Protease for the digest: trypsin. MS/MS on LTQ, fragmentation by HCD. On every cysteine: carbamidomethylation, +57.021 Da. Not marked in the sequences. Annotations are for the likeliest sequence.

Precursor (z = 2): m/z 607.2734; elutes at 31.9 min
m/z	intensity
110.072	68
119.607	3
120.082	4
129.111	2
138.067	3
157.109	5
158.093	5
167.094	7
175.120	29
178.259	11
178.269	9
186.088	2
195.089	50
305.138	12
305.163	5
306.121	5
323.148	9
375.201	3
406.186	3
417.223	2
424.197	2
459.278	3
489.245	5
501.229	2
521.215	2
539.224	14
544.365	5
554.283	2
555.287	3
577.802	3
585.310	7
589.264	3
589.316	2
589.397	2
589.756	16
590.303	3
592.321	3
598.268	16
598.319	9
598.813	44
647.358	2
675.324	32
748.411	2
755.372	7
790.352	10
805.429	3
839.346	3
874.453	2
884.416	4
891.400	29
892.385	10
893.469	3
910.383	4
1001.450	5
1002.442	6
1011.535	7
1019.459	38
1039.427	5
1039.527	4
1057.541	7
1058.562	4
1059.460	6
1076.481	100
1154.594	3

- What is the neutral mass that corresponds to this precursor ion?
  By the relation M = (m/z − 1.00728) × 2, M is 1212.532 Da.

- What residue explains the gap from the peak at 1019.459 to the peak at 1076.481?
  Taking the difference yields 57.022, in agreement with glycine (G), residue mass 57.021.

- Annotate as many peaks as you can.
  y1 +R = 175.120, y3 +AE = 375.201, y4 +N = 489.245, y5 +W = 675.324, y6 +D = 790.352, y7 +T = 891.400, y8 +Q = 1019.459, y9 +G = 1076.481, b2 +HG = 195.089, b3 +Q = 323.148, b4 +T = 424.197, b5 +D = 539.224, b7 +WN = 839.346, b8 +A = 910.383, b9 +E = 1039.427, y1-18 = 157.109, y1-17 = 158.093, y8-18 = 1001.450, y8-18^2 = 501.229, y9-17 = 1059.460, b3-18 = 305.138, b3-17 = 306.121, b4-18 = 406.186, b5-18 = 521.215, a2 = 167.094, precursor-18^2 = 598.268, int GQ = 186.088, H immonium = 110.072

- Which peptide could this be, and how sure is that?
  HGQTDWNAER
Assignment confidence: 0.99

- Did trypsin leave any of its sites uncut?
  Missed cleavages: none.